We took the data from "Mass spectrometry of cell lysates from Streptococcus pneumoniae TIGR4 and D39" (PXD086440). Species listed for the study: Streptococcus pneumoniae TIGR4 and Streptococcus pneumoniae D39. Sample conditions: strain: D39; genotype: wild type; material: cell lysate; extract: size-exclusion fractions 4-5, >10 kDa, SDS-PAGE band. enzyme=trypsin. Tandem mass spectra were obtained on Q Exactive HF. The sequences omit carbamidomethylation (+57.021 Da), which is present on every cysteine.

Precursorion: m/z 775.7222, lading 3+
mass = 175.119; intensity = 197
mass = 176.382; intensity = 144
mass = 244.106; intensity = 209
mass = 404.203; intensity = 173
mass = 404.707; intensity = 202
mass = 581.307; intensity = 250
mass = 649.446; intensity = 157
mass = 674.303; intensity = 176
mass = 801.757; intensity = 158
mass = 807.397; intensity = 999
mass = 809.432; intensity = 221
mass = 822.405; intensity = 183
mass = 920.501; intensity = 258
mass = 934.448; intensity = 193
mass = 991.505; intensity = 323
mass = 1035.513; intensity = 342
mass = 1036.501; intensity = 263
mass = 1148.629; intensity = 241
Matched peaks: y(6) 807.397; y(8) 1035.513; y(17)^2 991.505; y(7) 920.501; y(4) 581.307; internal GW 244.106; y(1) 175.119; b(10) 934.448; b(8) 674.303; y(6)^2 404.203
Peptide matches:
#1 KGTGAGSDFLGWLDLPEKYDR (fairly confident)
Formula: C105H157N27O33 | Calculated mass: 2324.1437 Da | Error: +0.5 ppm | Matched intensity: 67% | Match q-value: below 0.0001 | Protein: Glucose-6-phosphate isomerase (pgi, Q04IA2) | Protein's organism: Streptococcus pneumoniae | Measured neutral mass: 2324.145 Da | Residues the ladder does not order: K1-G4, A5-D8, F9-L10, G11-L13, P16-E17, K18-D20